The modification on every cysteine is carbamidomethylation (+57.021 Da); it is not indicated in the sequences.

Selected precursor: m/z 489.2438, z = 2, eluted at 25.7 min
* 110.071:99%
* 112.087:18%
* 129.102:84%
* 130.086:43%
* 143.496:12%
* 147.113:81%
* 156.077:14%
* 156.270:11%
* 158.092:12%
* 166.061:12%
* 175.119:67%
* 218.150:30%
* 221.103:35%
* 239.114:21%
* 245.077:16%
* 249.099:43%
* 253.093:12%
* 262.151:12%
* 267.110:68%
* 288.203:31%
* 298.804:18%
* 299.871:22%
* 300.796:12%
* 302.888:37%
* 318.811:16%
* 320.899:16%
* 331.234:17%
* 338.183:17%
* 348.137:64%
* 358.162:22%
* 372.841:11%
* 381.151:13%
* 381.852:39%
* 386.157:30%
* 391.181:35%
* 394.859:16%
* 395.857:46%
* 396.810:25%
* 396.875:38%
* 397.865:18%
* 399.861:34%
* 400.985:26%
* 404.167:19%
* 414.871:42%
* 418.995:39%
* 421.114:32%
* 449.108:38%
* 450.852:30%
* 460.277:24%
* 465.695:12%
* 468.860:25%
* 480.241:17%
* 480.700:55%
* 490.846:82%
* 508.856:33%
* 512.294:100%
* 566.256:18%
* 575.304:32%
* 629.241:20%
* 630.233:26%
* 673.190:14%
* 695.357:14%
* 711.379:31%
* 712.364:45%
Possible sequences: {"EHHNELAK": "firm, 99%"}
Modifications: none
Calculated monoisotopic mass: 976.4726 Da
Matched intensity: 33%
Bonds covered: 6 of 7
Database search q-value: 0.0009
Source protein: 2-isopropylmalate synthase (leuA, A0A857DJY6)
Species: Dehalobacter restrictus
Precursor neutral mass: 976.473 Da
Fragment ions:
m/z 110.071: imm. H
m/z 129.102: y_1-H2O
m/z 147.113: y_1
m/z 267.110: b_2
m/z 249.099: b_2-H2O
m/z 130.086: y_1-NH3
m/z 711.379: y_6
m/z 218.150: y_2
m/z 386.157: b_3-H2O
m/z 630.233: b_5-NH3
m/z 460.277: y_4
m/z 239.114: a_2
m/z 629.241: b_5-H2O
m/z 404.167: b_3
m/z 331.234: y_3
m/z 480.241: parent-H2O 2+
m/z 381.151: internal-HNE

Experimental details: The sample derives from Dehalobacter restrictus. The digestion used trypsin. These are HCD spectra acquired on Orbitrap Exploris 480.